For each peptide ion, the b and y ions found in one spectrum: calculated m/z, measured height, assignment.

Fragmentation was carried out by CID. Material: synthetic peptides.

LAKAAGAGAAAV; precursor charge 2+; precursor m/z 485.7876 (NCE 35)
-----
185.128:5 (b2)
189.123:15 (y2)
260.160:5 (y3)
313.223:8 (b3)
320.692:1 (b8 2+)
331.198:2 (y4)
356.211:8 (b9 2+)
384.261:10 (b4)
388.219:11 (y5)
391.730:57 (b10 2+)
393.727:2 (y10 2+)
427.248:100 (b11 2+)
429.246:3 (y11 2+)
455.298:38 (b5)
459.256:4 (y6)
512.319:7 (b6)
516.278:26 (y7)
583.356:26 (b7)
587.315:6 (y8)
640.378:7 (b8)
658.352:12 (y9)
711.415:24 (b9)
782.452:71 (b10)
786.447:21 (y10)
853.489:27 (b11)
857.484:2 (y11)
-----

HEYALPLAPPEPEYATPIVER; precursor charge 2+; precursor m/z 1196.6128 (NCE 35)
-----
403.230:1 (y3)
430.172:1 (b3)
501.209:5 (b4)
516.314:1 (y4)
545.290:1 (b10 2+)
613.367:4 (y5)
614.293:26 (b5)
652.330:1 (y11 2+)
658.338:1 (b12 2+)
711.346:3 (b6)
714.414:2 (y6)
749.383:5 (y13 2+)
784.901:1 (y14 2+)
785.452:1 (y7)
824.430:6 (b7)
841.443:1 (y15 2+)
889.970:2 (y16 2+)
890.433:2 (b16 2+)
895.467:65 (b8)
938.959:1 (b17 2+)
946.512:1 (y17 2+)
948.515:3 (y8)
982.030:1 (y18 2+)
992.520:2 (b9)
995.501:1 (b18 2+)
1045.036:1 (b19 2+)
1063.562:1 (y19 2+)
1077.557:1 (y9)
1089.573:1 (b10)
1128.083:1 (y20 2+)
1174.610:10 (y10)
1218.615:3 (b11)
1303.653:2 (y11)
1315.668:1 (b12)
1400.706:4 (y12)
1444.711:1 (b13)
1497.758:100 (y13)
1568.796:9 (y14)
1607.774:1 (b14)
1678.811:1 (b15)
1681.880:1 (y15)
1778.932:42 (y16)
1779.859:45 (b16)
1876.912:1 (b17)
1892.016:2 (y17)
1963.053:1 (y18)
1989.996:1 (b18)
-----

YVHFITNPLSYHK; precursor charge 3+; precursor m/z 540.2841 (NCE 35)
-----
263.139:10 (b2)
274.137:1 (b4 2+)
284.172:4 (y2)
324.179:1 (y5 2+)
372.706:47 (y6 2+)
381.203:1 (b6 2+)
400.198:20 (b3)
429.727:25 (y7 2+)
438.224:12 (b7 2+)
447.235:18 (y3)
480.251:10 (y8 2+)
486.751:28 (b8 2+)
534.267:93 (y4)
547.266:4 (b4)
586.809:3 (b10 2+)
610.327:37 (y10 2+)
647.351:17 (y5)
660.350:9 (b5)
668.340:5 (b11 2+)
678.857:100 (y11 2+)
728.391:6 (y12 2+)
736.870:10 (b12 2+)
744.404:38 (y6)
761.398:8 (b6)
858.447:10 (y7)
875.441:30 (b7)
959.495:2 (y8)
972.494:1 (b8)
1072.579:2 (y9)
1219.647:1 (y10)
-----

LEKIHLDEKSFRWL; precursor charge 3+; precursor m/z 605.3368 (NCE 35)
-----
186.118:1 (b3 2+)
243.134:5 (b2)
311.179:2 (y4 2+)
311.190:2 (b5 2+)
318.181:7 (y2)
371.229:4 (b3)
425.245:9 (b7 2+)
474.282:44 (y3)
483.264:43 (y7 2+)
484.313:11 (b4)
489.766:9 (b8 2+)
540.777:100 (y8 2+)
553.814:12 (b9 2+)
597.319:43 (y9 2+)
597.330:43 (b10 2+)
621.351:6 (y4)
621.372:6 (b5)
665.849:21 (y10 2+)
708.383:16 (y5)
722.391:20 (y11 2+)
734.456:4 (b6)
786.438:38 (y12 2+)
836.478:6 (y6)
849.483:20 (b7)
965.520:16 (y7)
978.525:2 (b8)
1080.547:6 (y8)
1106.620:1 (b9)
1193.631:1 (y9)
1193.652:1 (b10)
-----

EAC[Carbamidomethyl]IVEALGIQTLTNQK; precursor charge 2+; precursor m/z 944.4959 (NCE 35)
-----
275.171:1 (y2)
361.118:1 (b3)
389.214:12 (y3)
473.272:2 (y8 2+)
474.202:2 (b4)
490.262:26 (y4)
558.325:1 (y10 2+)
573.270:6 (b5)
603.346:11 (y5)
658.364:1 (y12 2+)
702.313:5 (b6)
704.394:22 (y6)
707.899:1 (y13 2+)
764.441:1 (y14 2+)
773.350:15 (b7)
832.452:41 (y7)
844.456:6 (y15 2+)
879.975:21 (y16 2+)
886.434:50 (b8)
1002.558:100 (y9)
1056.539:33 (b10)
1115.642:20 (y10)
1184.598:7 (b11)
1186.679:16 (y11)
1285.646:9 (b12)
1315.722:18 (y12)
1398.730:20 (b13)
1414.790:10 (y13)
1499.777:13 (b14)
1527.874:2 (y14)
1613.820:4 (b15)
1741.879:6 (b16)
-----

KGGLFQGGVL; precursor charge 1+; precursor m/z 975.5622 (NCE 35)
-----
288.192:1 (y3)
345.213:1 (y4)
356.229:2 (b4)
473.272:2 (y5)
503.298:14 (b5)
620.340:3 (y6)
631.356:14 (b6)
688.378:11 (b7)
733.424:1 (y7)
745.399:12 (b8)
790.446:1 (y8)
844.468:100 (b9)
847.467:8 (y9)
-----

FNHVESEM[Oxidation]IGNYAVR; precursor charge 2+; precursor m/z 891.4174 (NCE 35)
-----
262.119:1 (b2)
274.187:2 (y2)
345.224:5 (y3)
399.178:20 (b3)
422.185:1 (b7 2+)
470.239:6 (y8 2+)
498.246:18 (b4)
508.288:9 (y4)
578.277:1 (y10 2+)
622.331:10 (y5)
627.289:17 (b5)
679.352:48 (y6)
692.332:1 (y12 2+)
714.321:7 (b6)
719.309:1 (b12 2+)
760.862:100 (y13 2+)
792.436:17 (y7)
804.362:1 (b14 2+)
817.883:6 (y14 2+)
843.363:12 (b7)
939.472:17 (y8)
990.399:10 (b8)
1068.514:15 (y9)
1103.483:27 (b9)
1155.546:43 (y10)
1160.504:6 (b10)
1274.547:7 (b11)
1284.589:78 (y11)
1383.657:30 (y12)
1437.610:7 (b12)
1508.647:4 (b13)
1520.716:2 (y13)
1607.716:11 (b14)
1634.759:1 (y14)
-----

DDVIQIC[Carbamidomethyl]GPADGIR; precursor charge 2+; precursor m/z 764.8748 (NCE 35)
-----
231.061:1 (b2)
288.203:1 (y2)
330.130:11 (b3)
343.185:1 (y7 2+)
345.224:3 (y3)
423.200:1 (y8 2+)
443.214:11 (b4)
460.251:4 (y4)
531.289:1 (y5)
543.772:4 (y10 2+)
571.272:10 (b5)
600.314:17 (y11 2+)
628.341:11 (y6)
649.848:100 (y12 2+)
684.356:33 (b6)
685.363:50 (y7)
707.361:4 (y13 2+)
844.387:17 (b7)
845.393:56 (y8)
901.408:10 (b8)
958.477:32 (y9)
1069.498:11 (b10)
1086.536:27 (y10)
1184.525:4 (b11)
1199.620:5 (y11)
1241.547:1 (b12)
1298.688:5 (y12)
1354.631:4 (b13)
1413.715:1 (y13)
-----

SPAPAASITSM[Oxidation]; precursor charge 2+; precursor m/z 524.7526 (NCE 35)
-----
166.053:49 (y1)
185.092:5 (b2)
253.085:47 (y2)
256.129:18 (b3)
353.182:4 (b4)
354.133:79 (y3)
424.219:100 (b5)
467.217:67 (y4)
495.256:97 (b6)
554.249:90 (y5)
582.288:46 (b7)
625.286:22 (y6)
695.372:83 (b8)
696.323:30 (y7)
793.376:29 (y8)
796.420:55 (b9)
864.413:4 (y9)
883.452:72 (b10)
961.466:3 (y10)
-----

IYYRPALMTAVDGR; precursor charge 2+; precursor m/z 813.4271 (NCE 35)
-----
232.140:11 (y2)
277.155:2 (b2)
347.167:1 (y3)
375.184:1 (y7 2+)
431.726:1 (y8 2+)
439.250:1 (b7 2+)
440.218:1 (b3)
446.236:1 (y4)
467.245:1 (y9 2+)
504.770:1 (b8 2+)
515.771:1 (y10 2+)
517.273:2 (y5)
555.294:1 (b9 2+)
590.813:1 (b10 2+)
596.319:16 (b4)
618.321:4 (y6)
640.347:1 (b11 2+)
675.353:4 (y12 2+)
693.372:1 (b5)
697.860:2 (b12 2+)
726.371:1 (b13 2+)
749.361:5 (y7)
756.885:1 (y13 2+)
764.409:2 (b6)
862.445:3 (y8)
877.493:3 (b7)
933.482:2 (y9)
1008.534:5 (b8)
1030.535:59 (y10)
1109.581:3 (b9)
1180.618:5 (b10)
1186.636:1 (y11)
1279.687:7 (b11)
1349.699:1 (y12)
1394.714:100 (b12)
1451.735:4 (b13)
1512.763:1 (y13)
-----

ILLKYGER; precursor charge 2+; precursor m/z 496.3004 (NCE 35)
-----
175.119:10 (y1)
227.175:64 (b2)
304.162:11 (y2)
316.213:1 (b5 2+)
326.674:7 (y5 2+)
340.259:9 (b3)
361.183:23 (y3)
383.216:51 (y6 2+)
409.245:1 (b7 2+)
439.758:29 (y7 2+)
468.354:9 (b4)
524.246:73 (y4)
631.418:8 (b5)
652.341:47 (y5)
688.439:2 (b6)
765.425:100 (y6)
817.482:9 (b7)
878.509:3 (y7)
-----

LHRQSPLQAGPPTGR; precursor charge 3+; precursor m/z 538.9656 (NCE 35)
-----
167.098:1 (y3 2+)
175.119:1 (y1)
232.140:1 (y2)
251.150:6 (b2)
264.150:12 (y5 2+)
268.159:1 (b4 2+)
292.661:2 (y6 2+)
311.675:1 (b5 2+)
328.180:2 (y7 2+)
333.188:3 (y3)
360.201:6 (b6 2+)
392.209:4 (y8 2+)
407.251:4 (b3)
416.743:21 (b7 2+)
430.241:14 (y4)
480.772:100 (b8 2+)
497.277:11 (y10 2+)
516.291:67 (b9 2+)
527.294:98 (y5)
535.310:1 (b4)
540.793:1 (y11 2+)
544.802:10 (b10 2+)
584.315:59 (y6)
593.328:6 (b11 2+)
622.342:9 (b5)
641.854:1 (b12 2+)
655.352:52 (y7)
682.873:20 (y13 2+)
692.378:2 (b13 2+)
719.395:1 (b6)
720.889:1 (b14 2+)
751.403:4 (y14 2+)
783.411:15 (y8)
832.479:14 (b7)
896.495:1 (y9)
960.537:3 (b8)
993.548:1 (y10)
1031.574:2 (b9)
1080.580:1 (y11)
1088.596:6 (b10)
1208.638:1 (y12)
-----

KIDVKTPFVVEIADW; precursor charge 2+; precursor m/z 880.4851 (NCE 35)
-----
320.124:3 (y2)
357.213:5 (b3)
391.161:2 (y3)
456.282:5 (b4)
465.276:1 (b8 2+)
504.245:3 (y4)
514.811:2 (b9 2+)
564.345:2 (b10 2+)
584.377:7 (b5)
628.866:9 (b11 2+)
633.288:4 (y5)
652.848:1 (y11 2+)
685.408:26 (b12 2+)
685.424:26 (b6)
702.382:1 (y12 2+)
720.927:13 (b13 2+)
732.356:4 (y6)
759.896:1 (y13 2+)
778.440:100 (b14 2+)
782.477:1 (b7)
816.438:3 (y14 2+)
831.425:1 (y7)
929.545:4 (b8)
978.493:1 (y8)
1028.614:13 (b9)
1075.546:12 (y9)
1127.682:20 (b10)
1176.594:4 (y10)
1256.725:9 (b11)
1304.688:3 (y11)
1369.809:6 (b12)
1403.757:11 (y12)
1440.846:3 (b13)
1518.784:3 (y13)
1555.873:1 (b14)
1631.868:1 (y14)
-----